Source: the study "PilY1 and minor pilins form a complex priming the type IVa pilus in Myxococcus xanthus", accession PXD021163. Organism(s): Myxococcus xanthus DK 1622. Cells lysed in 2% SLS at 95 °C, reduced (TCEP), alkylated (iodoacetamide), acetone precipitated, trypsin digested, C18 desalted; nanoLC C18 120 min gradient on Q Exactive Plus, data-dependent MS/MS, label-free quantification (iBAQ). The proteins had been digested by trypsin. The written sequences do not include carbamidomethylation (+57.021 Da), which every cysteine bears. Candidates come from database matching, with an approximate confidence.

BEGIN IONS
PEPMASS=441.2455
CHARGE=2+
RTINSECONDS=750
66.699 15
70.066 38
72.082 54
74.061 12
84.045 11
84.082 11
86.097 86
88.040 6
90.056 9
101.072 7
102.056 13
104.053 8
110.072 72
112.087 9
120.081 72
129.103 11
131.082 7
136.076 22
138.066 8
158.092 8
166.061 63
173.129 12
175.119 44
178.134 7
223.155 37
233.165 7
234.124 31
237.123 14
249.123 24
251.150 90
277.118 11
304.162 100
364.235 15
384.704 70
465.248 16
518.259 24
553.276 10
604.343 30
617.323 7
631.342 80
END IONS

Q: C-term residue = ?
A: That is arginine (R).

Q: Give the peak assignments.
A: 175.119: y(1) | 304.162: y(2) | 518.259: y(4) | 631.342: y(5) | 384.704: y(6)++ | 251.150: b(2) | 364.235: b(3) | 158.092: y(1)-NH3 | 223.155: a(2) | 465.248: internal HLVD | 72.082: V immonium | 84.045: E-H2O immonium | 86.097: L/I immonium | 88.040: D immonium | 102.056: E immonium | 110.072: H immonium | 112.087: R-NH3 immonium

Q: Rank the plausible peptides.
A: IHLVDER 99%

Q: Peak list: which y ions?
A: y1, y2, y4, y5 and y6.

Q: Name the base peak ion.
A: Peak m/z 304.162 -> y(2): the last 2 residues (ER), charge 1+.

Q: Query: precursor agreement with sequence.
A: The calculated m/z is 441.2456, so the error is -0.2 ppm.

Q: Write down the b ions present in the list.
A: b2 and b3.